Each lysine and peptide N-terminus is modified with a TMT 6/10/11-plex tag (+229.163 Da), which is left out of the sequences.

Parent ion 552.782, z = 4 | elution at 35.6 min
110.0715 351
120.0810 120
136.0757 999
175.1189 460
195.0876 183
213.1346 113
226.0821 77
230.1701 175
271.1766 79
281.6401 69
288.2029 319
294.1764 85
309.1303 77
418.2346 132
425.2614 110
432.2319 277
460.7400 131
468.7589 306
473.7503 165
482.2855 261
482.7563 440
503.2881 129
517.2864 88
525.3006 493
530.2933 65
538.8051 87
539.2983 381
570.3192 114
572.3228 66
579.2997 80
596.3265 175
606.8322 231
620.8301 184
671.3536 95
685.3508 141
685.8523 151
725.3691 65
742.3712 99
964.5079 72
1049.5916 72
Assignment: SNRFQ(deam)TLYENENGHIR
P(correct): 0.90
Close rivals: SN(deam)RFQTLYENENGHIR (0.05)
Localization is not certain.
Formula: C92[13C]4H147N28[15N]O31 | Intensity explained: 74% | Bond coverage: 12 of 15 | Order not fixed by the main ion series: S1-R3, F4-Q5
Fragment ions (top candidate): imm. Y 136.0757, y(1) 175.1189, b(6)++ 482.7563, b(7)++ 539.2983, imm. H 110.0715, y(2) 288.2029, b(5)++ 432.2319, y(4) 482.2855, b(8)++ 620.8301, int. GH 195.0876, whole tag 230.1701, y(5) 596.3265, b(6)-H2O++ 473.7503, b(9)++ isotope 685.8523, b(9)++ 685.3508, imm. F 120.0810, b(3)-NH3 570.3192, y(3)++ 213.1346, y(3) 425.2614, b(10)++ 742.3712, b(3)++ 294.1764, y(5)-NH3 579.2997, y(2)-NH3 271.1766, int. NGH 309.1303, b(6) 964.5079, y(6) 725.3691, b(7)-H2O++ 530.2933

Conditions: The sample material stems from Lathyrus oleraceus subsp. oleraceus. The sample: material: seed protein isolate. Proteolysis: trypsin. Precursors were fragmented using HCD; instrument: Q Exactive.